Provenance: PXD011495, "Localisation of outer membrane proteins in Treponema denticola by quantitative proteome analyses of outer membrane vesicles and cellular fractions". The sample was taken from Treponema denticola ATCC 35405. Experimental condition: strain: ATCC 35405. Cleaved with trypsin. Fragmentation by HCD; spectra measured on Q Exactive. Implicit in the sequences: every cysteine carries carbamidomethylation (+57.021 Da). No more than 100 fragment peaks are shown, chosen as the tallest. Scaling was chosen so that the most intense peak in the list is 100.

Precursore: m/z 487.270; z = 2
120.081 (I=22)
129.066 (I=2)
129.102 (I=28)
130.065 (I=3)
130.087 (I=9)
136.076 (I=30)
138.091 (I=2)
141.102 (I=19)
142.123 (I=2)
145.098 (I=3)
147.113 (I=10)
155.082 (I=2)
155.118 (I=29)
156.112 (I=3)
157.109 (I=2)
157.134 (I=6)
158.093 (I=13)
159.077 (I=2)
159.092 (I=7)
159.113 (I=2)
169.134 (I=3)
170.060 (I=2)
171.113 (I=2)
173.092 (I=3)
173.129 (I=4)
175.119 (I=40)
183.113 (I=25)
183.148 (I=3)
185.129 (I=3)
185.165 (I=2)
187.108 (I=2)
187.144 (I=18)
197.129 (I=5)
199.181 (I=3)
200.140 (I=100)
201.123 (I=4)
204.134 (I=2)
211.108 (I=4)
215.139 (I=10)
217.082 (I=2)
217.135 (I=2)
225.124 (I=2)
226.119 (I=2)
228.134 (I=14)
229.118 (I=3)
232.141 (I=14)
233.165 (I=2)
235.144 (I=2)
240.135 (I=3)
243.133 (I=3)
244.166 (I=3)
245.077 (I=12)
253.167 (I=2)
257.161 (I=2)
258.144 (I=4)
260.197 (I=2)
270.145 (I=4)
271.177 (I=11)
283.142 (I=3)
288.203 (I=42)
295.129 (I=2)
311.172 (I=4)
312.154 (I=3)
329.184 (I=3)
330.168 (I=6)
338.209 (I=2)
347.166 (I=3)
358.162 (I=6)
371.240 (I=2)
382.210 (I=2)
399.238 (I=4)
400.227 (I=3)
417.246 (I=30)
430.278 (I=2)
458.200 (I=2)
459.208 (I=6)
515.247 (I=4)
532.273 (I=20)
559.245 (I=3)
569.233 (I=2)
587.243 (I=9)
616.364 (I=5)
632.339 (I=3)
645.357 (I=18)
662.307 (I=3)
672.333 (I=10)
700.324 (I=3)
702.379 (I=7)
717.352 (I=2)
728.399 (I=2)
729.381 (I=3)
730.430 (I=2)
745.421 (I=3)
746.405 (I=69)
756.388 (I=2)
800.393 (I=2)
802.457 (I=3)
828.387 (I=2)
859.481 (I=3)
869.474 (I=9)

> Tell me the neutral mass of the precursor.
972.525 Da, obtained as 2 × (m/z − 1.00728).

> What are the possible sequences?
{"NITIDELR": 0.99}

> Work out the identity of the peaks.
157.109 [y1-H2O] | 158.093 [y1-NH3] | 175.119 [y1] | 187.144 [IT-CO internal] | 197.129 [IT-H2O internal] | 200.140 [a2] | 201.123 [ID-CO internal] | 211.108 [b2-NH3] | 215.139 [IT internal] | 217.082 [DE-CO internal] | 225.124 [EL-H2O internal] | 228.134 [b2] | 229.118 [ID internal] | 243.133 [EL internal] | 245.077 [DE internal] | 271.177 [y2-NH3] | 288.203 [y2] | 311.172 [b3-H2O] | 312.154 [b3-NH3] | 329.184 [b3] | 330.168 [TID internal] | 358.162 [IDE internal] | 399.238 [y3-H2O] | 417.246 [y3] | 459.208 [TIDE internal] | 515.247 [y4-NH3] | 532.273 [y4] | 645.357 [y5] | 728.399 [y6-H2O] | 729.381 [y6-NH3] | 746.405 [y6] | 859.481 [y7]

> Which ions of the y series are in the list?
y1, y2, y3, y4, y5, y6 and y7.

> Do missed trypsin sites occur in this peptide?
Missed sites: 0.

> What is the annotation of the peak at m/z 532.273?
The identity of the m/z 532.273 peak is y4: the last 4 residues (DELR), charge 1+.